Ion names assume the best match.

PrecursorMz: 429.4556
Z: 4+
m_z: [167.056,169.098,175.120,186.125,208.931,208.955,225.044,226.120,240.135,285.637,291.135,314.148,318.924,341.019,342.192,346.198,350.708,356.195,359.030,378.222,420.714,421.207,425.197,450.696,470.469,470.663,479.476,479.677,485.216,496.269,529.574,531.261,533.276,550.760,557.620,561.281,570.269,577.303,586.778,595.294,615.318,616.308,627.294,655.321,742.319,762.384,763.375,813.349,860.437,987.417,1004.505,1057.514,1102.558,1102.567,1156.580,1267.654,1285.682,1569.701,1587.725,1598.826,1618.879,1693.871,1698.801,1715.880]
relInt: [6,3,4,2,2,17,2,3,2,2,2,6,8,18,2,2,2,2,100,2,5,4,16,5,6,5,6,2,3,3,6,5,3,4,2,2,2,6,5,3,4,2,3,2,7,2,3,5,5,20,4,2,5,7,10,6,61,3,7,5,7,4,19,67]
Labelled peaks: [(175.120, "y1 +R"), (570.269, "y4 +HEE"), (285.637, "y4 2+"), (627.294, "y5 +G"), (314.148, "y5 2+"), (742.319, "y6 +N[Deamidated]"), (813.349, "y7 +A"), (450.696, "y8 2+ +S"), (987.417, "y9 +S"), (550.760, "y10 2+ +L"), (529.574, "y14 3+"), (615.318, "b5"), (485.216, "y9-H2O 2+"), (1569.701, "y14-NH3"), (226.120, "b2-H2O"), (356.195, "b6-NH3 2+"), (425.197, "precursor-NH3 4+")]
Call: KDENKLSSAN[Deamidated]GHEER 99%
PTMs: deamidation on N10
Monoisotopic mass: 1713.7918 Da
Share of listed intensity explained: 18%
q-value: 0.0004
Protein match: RNA-binding protein 39 (RBM39, Q14498)
Residues: 17-31
Residues whose order the peaks leave open: D2-K5, H12-E14

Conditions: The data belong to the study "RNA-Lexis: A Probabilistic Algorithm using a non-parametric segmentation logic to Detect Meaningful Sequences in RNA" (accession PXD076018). The sample was taken from Homo sapiens. Protease: trypsin. These spectra were measured on Orbitrap Exploris 480. Processing: isotope clusters collapsed and converted to charge 1; other peaks left as measured.